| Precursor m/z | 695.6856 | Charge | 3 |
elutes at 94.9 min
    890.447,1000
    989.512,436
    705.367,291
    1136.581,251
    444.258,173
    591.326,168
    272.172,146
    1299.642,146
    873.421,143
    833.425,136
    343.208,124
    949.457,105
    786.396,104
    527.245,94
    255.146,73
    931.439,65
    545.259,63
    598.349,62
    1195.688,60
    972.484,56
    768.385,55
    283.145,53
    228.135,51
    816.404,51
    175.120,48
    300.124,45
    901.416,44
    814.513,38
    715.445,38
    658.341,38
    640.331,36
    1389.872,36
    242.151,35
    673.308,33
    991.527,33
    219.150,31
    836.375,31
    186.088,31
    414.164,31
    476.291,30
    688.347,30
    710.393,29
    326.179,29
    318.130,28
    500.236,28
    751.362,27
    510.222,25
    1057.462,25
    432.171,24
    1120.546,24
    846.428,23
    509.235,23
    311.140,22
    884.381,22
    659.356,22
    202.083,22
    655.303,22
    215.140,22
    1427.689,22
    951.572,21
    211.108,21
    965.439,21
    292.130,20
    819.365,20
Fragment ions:
175.120 y1
186.088 internal GQ
202.083 internal NS
211.108 b2-NH3
215.140 internal TL
228.135 b2
242.151 internal LQ
255.146 y2-NH3
272.172 y2
283.145 internal YF-CO
292.130 internal QY
311.140 internal YF
318.130 internal SET
326.179 y3-NH3
343.208 y3
432.171 internal NSET
444.258 y4
527.245 b5-H2O
545.259 b5
591.326 y5
640.331 b6-H2O
658.341 b6
688.347 y6-NH3
705.367 y6
768.385 b7-H2O
786.396 b7
816.404 y7-NH3
833.425 y7
873.421 y8-NH3
890.447 y8
931.439 b8-H2O
949.457 b8
972.484 y9-NH3
989.512 y9
1136.581 y10
1299.642 y11
1427.689 y12
Peptide call: INSETLQYFVGQNFTAPR, near certain
Calculated monoisotopic mass: 2084.0327 Da
Precursor error: +1.1 ppm
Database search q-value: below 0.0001
Residues the ladder does not order: I1-N2, S3-T5

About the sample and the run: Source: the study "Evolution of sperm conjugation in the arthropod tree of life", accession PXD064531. Sample conditions: organism: Cuerna striata; material: spermatostyles (pooled from several males); extract: SDS-PAGE gel slice, in-gel tryptic digest; fraction: gel slice 3. Peptides were generated by digestion with trypsin. The spectra were recorded on Orbitrap Fusion Lumos.